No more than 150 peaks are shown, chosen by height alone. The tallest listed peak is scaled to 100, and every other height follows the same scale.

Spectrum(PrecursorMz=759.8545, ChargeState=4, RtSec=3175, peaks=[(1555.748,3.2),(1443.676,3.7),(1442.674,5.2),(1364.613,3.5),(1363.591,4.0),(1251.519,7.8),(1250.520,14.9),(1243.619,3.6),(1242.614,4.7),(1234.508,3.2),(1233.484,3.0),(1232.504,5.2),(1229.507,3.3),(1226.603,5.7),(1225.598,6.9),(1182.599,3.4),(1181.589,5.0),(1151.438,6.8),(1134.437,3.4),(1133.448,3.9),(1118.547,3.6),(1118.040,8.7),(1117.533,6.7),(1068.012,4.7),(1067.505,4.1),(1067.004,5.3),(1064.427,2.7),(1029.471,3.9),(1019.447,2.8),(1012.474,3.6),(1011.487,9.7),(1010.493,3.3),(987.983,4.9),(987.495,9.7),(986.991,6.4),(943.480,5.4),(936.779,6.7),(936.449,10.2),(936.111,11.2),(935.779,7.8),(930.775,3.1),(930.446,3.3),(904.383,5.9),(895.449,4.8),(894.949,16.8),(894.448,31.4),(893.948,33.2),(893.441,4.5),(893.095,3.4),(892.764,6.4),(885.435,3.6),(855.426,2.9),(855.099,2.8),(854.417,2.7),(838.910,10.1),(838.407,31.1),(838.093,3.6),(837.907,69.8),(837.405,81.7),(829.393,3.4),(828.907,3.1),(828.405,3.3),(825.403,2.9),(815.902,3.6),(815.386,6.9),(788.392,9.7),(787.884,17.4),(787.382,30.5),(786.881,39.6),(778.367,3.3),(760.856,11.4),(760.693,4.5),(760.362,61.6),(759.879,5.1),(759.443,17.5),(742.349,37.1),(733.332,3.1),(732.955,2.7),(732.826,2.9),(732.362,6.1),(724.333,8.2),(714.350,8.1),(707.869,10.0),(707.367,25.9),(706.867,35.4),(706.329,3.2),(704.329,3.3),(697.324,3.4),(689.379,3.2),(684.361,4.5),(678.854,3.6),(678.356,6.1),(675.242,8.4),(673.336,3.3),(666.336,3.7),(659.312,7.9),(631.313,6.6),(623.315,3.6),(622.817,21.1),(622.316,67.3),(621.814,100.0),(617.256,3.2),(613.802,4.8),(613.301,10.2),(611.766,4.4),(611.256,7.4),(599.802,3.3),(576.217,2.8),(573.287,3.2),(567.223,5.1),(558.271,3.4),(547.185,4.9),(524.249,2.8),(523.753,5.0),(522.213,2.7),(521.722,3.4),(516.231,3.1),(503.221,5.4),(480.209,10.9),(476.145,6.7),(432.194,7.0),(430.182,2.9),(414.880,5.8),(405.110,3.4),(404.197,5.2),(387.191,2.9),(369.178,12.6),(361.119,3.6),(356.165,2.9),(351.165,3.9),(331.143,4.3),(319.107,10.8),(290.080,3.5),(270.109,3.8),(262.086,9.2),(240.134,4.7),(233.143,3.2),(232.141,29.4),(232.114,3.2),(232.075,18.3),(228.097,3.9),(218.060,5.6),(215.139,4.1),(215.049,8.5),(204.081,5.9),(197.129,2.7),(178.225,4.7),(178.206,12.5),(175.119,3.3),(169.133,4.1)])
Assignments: y1 +R (175.119) | y2 +G (232.141) | y6 (673.336) | y10++ (523.753) | y11++ +V (573.287) | y12 +P (1242.614) | y12++ (621.814) | y12+++ (414.880) | y13++ +I (678.356) | y14++ +G (706.867) | y15++ +C[+57.0215] (786.881) | y16++ +T (837.405) | y17++ +I (893.948) | y18++ +V (943.480) | y19++ +S (986.991) | y20++ +C[+57.0215] (1067.004) | y21++ +T (1117.533) | y22++ +K (1181.589) | y24+++ +AQ (854.417) | y25+++ +D (892.764) | y26+++ +E (935.779) | b2 +AC[+57.0215] (232.075) | b3 +E (361.119) | b4 +D (476.145) | b5 +A (547.185) | b6 +Q (675.242) | b8 +KT (904.383) | b9 +C[+57.0215] (1064.427) | b10 +S (1151.438) | b11 +V (1250.520) | b12 +I (1363.591) | b13++ +T (732.826) | y10-NH3 (1029.471) | y12-NH3 (1225.598) | y12-NH3++ (613.301) | y15-NH3 (1555.748) | y15-NH3++ (778.367) | y16-H2O++ (828.405) | y17-NH3++ (885.435) | b10-H2O (1133.448) | b10-H2O++ (567.223) | b11-H2O (1232.504) | b11-NH3 (1233.484) | b11-NH3++ (617.256) | a2 (204.081) | int. PV-CO (169.133) | int. PV (197.129) | int. IT (215.139) | int. C[+57.0215]G (218.060) | int. TC[+57.0215] (262.086) | int. C[+57.0215]E (290.080) | int. TC[+57.0215]G (319.107) | int. C[+57.0215]GI (331.143) | int. C[+57.0215]ED (405.110) | int. ITC[+57.0215]G (432.194) | y2 isotope (233.143) | y12-NH3++ isotope (613.802) | y12++ isotope (622.316) | y12++ 2nd isotope (622.817) | y12++ 3rd isotope (623.315) | y13++ isotope (678.854) | y14++ isotope (707.367) | y14++ 2nd isotope (707.869) | b13++ isotope (733.332) | y15++ isotope (787.382) | y15++ 2nd isotope (787.884) | y15++ 3rd isotope (788.392) | y16-H2O++ isotope (828.907) | y16++ isotope (837.907) | y16++ 2nd isotope (838.407) | y16++ 3rd isotope (838.910) | y25+++ isotope (893.095) | y17++ isotope (894.448) | y17++ 2nd isotope (894.949) | y17++ 3rd isotope (895.449) | y26+++ isotope (936.111) | y26+++ 2nd isotope (936.449) | y26+++ 3rd isotope (936.779) | y19++ isotope (987.495) | y20++ isotope (1067.505) | y20++ 2nd isotope (1068.012) | y21++ isotope (1118.040) | y21++ 2nd isotope (1118.547) | y12-NH3 isotope (1226.603) | y12 isotope (1243.619) | b11 isotope (1251.519)
First choice: AC[+57.0215]EDAQKTC[+57.0215]SVITC[+57.0215]GIPVTNGTP[+15.9949]GRDGR
Reliability: 70%
Other candidates: something unlisted (30%)
Measured neutral mass: 3035.389 Da

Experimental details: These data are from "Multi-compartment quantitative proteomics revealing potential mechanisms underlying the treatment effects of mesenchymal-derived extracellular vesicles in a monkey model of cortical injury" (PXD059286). Organism of origin: Macaca mulatta. Recorded for this sample: material: depleted plasma; health: cortical injury of primary motor cortex; time: 14 days after injury (before second infusion). Digestion of the proteins employed trypsin. The spectra come from Orbitrap Fusion Lumos, and fragmentation was by HCD.